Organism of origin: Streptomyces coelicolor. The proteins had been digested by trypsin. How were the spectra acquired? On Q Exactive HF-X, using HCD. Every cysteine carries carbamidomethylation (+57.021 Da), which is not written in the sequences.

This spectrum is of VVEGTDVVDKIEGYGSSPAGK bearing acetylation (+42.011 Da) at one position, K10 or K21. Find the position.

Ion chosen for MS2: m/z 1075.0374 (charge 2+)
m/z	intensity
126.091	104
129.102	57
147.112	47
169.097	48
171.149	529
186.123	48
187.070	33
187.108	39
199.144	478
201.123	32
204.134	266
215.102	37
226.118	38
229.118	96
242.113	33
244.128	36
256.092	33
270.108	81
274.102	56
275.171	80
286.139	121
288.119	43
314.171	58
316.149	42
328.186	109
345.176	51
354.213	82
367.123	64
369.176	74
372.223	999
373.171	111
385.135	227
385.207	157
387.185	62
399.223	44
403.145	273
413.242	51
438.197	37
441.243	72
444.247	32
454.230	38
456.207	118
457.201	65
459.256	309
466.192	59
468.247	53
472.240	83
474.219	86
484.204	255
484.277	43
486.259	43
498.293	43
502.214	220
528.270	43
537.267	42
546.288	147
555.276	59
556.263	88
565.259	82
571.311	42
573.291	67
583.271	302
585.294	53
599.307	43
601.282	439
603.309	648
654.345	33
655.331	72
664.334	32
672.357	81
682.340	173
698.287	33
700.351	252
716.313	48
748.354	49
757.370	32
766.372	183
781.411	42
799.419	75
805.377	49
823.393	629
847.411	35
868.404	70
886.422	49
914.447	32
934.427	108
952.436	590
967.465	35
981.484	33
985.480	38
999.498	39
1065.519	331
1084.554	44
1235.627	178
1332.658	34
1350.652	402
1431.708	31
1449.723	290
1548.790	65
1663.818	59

Fits K10, not K21: y4 at 372.223, y7 at 603.309 and y10 at 952.436. The modification is on K10: VVEGTDVVDK[Acetyl]IEGYGSSPAGK.

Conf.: 99%
Annotated peaks: 147.112 = y1, 204.134 = y2, 275.171 = y3, 372.223 = y4, 459.256 = y5, 546.288 = y6, 603.309 = y7, 766.372 = y8, 823.393 = y9, 952.436 = y10, 1065.519 = y11, 1235.627 = y12, 1350.652 = y13, 1449.723 = y14, 1548.790 = y15, 1663.818 = y16, 199.144 = b2, 328.186 = b3, 385.207 = b4, 486.259 = b5, 601.282 = b6, 700.351 = b7, 799.419 = b8, 914.447 = b9, 1084.554 = b10, 129.102 = y1-H2O, 186.123 = y2-H2O, 187.108 = y2-NH3, 354.213 = y4-H2O, 441.243 = y5-H2O, 585.294 = y7-H2O, 805.377 = y9-H2O, 934.427 = y10-H2O, 1431.708 = y14-H2O, 468.247 = b5-H2O, 583.271 = b6-H2O, 682.340 = b7-H2O, 781.411 = b8-H2O, 655.331 = b12-NH3²⁺, 171.149 = a2, 573.291 = a6, 672.357 = a7, 169.097 = int(PA), 187.070 = int(EG), 201.123 = int(VE-CO), 215.102 = int(DV), 226.118 = int(PAG), 229.118 = int(VE), 256.092 = int(GTD-H2O), 270.108 = int(EGT-H2O), 274.102 = int(GTD), 286.139 = int(DK[Acetyl]), 288.119 = int(EGT), 314.171 = int(DVV), 316.149 = int(TDV), 373.171 = int(GTDV), 387.185 = int(VEGT), 399.223 = int(DK[Acetyl]I), 403.145 = int(EGTD), 413.242 = int(K[Acetyl]IE), 484.277 = int(VVDK[Acetyl]), 498.293 = int(VDK[Acetyl]I), 528.270 = int(DK[Acetyl]IE), 126.091 = immonium K(ac)-NH3